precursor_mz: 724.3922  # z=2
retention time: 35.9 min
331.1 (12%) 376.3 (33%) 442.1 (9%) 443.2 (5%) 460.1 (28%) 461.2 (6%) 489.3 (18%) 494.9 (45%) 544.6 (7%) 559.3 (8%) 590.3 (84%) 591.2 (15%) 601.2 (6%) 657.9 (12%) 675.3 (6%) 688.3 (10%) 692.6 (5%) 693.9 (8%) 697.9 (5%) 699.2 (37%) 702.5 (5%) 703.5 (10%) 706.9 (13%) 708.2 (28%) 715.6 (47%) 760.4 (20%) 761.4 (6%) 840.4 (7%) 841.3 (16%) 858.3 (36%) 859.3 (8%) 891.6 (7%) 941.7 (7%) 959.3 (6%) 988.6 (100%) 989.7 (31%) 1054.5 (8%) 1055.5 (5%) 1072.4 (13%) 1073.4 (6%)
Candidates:
- NTDEPMGITLK(tmt)	99%
Modified residues: a TMT 6/10/11-plex tag on K11
Formula: C59[13C]4H107N14[15N]O21S
Calculated monoisotopic mass: 1446.7591 Da
Mass error: +7.4 ppm
Explained intensity: 80%
Backbone bonds with an ion: 8 of 10
Residues the ladder does not order: N1-D3
Annotated peaks: 376.3 (y1 +K(tmt)); 489.3 (y2 +L); 590.3 (y3 +T); 703.5 (y4 +I); 760.4 (y5 +G); 891.6 (y6 +M); 988.6 (y7 +P); 494.9 (y7++); 559.3 (y8++ +E); 331.1 (b3 +NTD); 460.1 (b4 +E); 688.3 (b6 +PM); 858.3 (b8 +GI); 959.3 (b9 +T); 1072.4 (b10 +L); 442.1 (b4-H2O); 840.4 (b8-H2O); 841.3 (b8-NH3); 1054.5 (b10-H2O); 715.6 (prec-H2O++); 461.2 (b4 iso1); 591.2 (y3 iso1); 761.4 (y5 iso1); 859.3 (b8 iso1); 989.7 (y7 iso1); 1073.4 (b10 iso1)

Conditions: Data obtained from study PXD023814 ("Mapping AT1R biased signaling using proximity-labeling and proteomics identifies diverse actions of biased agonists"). Taxonomy: Homo sapiens. Doxycycline-induced AT1R-APEX cells, biotin-phenol/H2O2 labeling, TCA precipitation, streptavidin enrichment, LysC/trypsin on-bead digestion, SL-TMT labeling and pooling, Sep-Pak C18; Orbitrap Fusion / Fusion Lumos LC-MS/MS. The sample: material: cells (streptavidin-enriched proximity-labeled proteins); genotype: doxycycline-inducible AT1R-APEX overexpression; extract: biotin-streptavidin enrichment; method: TMT multiplexed labeling, Orbitrap. Proteolytic enzyme: trypsin. Spectra were acquired by CID fragmentation. Fragments were measured at unit resolution, so match them within 0.5 m/z.